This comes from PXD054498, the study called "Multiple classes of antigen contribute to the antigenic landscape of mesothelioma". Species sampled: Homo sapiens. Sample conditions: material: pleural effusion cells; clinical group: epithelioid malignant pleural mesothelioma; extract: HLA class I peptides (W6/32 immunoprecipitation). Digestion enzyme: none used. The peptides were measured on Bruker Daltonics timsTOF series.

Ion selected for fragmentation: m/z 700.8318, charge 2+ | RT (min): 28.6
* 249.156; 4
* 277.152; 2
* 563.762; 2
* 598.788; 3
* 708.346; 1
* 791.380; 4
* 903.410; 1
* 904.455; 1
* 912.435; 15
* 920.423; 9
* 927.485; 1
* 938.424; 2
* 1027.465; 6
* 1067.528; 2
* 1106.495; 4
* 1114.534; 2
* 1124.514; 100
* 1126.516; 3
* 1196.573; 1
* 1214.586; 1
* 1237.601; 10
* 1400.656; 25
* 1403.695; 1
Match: YLPDYRMKEW
Confidence: near certain, 99%
Calculated monoisotopic mass: 1399.6595 Da
Precursor error: -7.4 ppm
Explained intensity: 88%
Cleavages seen: 6 of 9
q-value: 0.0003
Interpreted peaks: 249.156 is a2; 277.152 is b2; 598.788 is b9 2+; 791.380 is PDYRMK internal; 912.435 is y6; 1027.465 is y7; 1067.528 is b8; 1106.495 is y8-H2O; 1124.514 is y8; 1196.573 is b9; 1237.601 is y9; 1400.656 is prec